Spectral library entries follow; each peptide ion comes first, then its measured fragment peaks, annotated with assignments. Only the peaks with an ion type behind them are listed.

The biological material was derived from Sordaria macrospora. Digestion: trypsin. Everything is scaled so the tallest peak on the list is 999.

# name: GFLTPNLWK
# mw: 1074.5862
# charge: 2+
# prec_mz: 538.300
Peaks
- 86.0967, 667 "Imm-L/I"
- 120.0810, 398 "Imm-F"
- 129.1024, 33 "y1-H2O+"
- 130.0864, 35 "y1-NH3+"
- 147.1123, 85 "y1+"
- 159.0913, 63 "Imm-W"
- 177.1021, 999 "a2+"
- 187.1438, 117 "int(LT-CO)"
- 205.0967, 504 "b2+"
- 212.1023, 124 "int(PN)"
- 215.1389, 175 "int(LT)"
- 318.1801, 138 "b3+"
- 325.1863, 210 "int(PNL)"
- 329.1887, 61 "y5++"
- 333.1915, 202 "y2+"
- 419.2290, 72 "b4+"
- 426.2350, 85 "int(LTPN)"
- 427.2487, 30 "y7-H2O++"
- 446.2760, 97 "y3+"
- 511.2636, 71 "int(PNLW)"
- 560.3152, 56 "y4+"
- 612.3143, 42 "b6-H2O+"
- 640.3455, 38 "y5-NH3+"
- 657.3723, 796 "y5+"
- 725.3939, 30 "b7-H2O+"
- 740.4008, 59 "y6-H2O+"
- 758.4189, 431 "y6+"
- 853.4932, 83 "y7-H2O+"
- 871.4996, 231 "y7+"
Confidence: very high